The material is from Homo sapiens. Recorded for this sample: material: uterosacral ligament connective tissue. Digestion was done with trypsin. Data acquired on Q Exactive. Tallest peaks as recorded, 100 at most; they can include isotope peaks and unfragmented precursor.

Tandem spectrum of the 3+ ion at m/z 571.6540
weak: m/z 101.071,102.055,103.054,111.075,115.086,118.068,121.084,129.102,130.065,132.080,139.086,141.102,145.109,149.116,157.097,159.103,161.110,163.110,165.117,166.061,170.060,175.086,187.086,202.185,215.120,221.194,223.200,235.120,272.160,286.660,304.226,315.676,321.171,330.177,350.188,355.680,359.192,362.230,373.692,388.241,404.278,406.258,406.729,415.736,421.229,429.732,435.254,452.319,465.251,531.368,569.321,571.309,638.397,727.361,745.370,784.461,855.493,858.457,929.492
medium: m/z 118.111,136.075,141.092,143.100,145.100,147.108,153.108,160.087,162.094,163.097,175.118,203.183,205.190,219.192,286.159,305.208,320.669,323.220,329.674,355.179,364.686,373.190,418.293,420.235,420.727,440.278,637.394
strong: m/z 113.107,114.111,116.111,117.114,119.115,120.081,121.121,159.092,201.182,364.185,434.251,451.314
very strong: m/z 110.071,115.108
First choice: (itraq8)-EHSSLAFWK(itraq8)
How sure: very high
Modified residues: an iTRAQ 8-plex tag on the N-terminus and an iTRAQ 8-plex tag on K9
Chemical formula: C66[13C]14H121N19[15N]2O20
Calculated mass: 1711.9507 Da
Matched intensity: 61%
From protein: Beta-2-glycoprotein 1 (APOH, P02749)
Residues whose order the peaks leave open: none
Fragment assignments:
451.31,y1
637.39,y2
784.46,y3
855.49,y4
434.25,b1
286.16,b2²⁺
329.67,b3²⁺
745.37,b4
373.19,b4²⁺
858.46,b5
429.73,b5²⁺
929.49,b6
465.25,b6²⁺
320.67,b3-H2O²⁺
727.36,b4-H2O
364.19,b4-H2O²⁺
420.73,b5-H2O²⁺
406.26,a1
272.16,SLA internal
359.19,SSLA internal
102.06,immonium E
110.07,immonium H
159.09,immonium W
305.21,intact tag
113.11,reporter ion
114.11,reporter ion
115.11,reporter ion
116.11,reporter ion
117.11,reporter ion
118.11,reporter ion
119.12,reporter ion
121.12,reporter ion
111.08,immonium H M+1
286.66,b2²⁺ M+1
321.17,b3-H2O²⁺ M+1
330.18,b3²⁺ M+1
364.69,b4-H2O²⁺ M+1
373.69,b4²⁺ M+1
421.23,b5-H2O²⁺ M+1
435.25,b1 M+1
452.32,y1 M+1
638.40,y2 M+1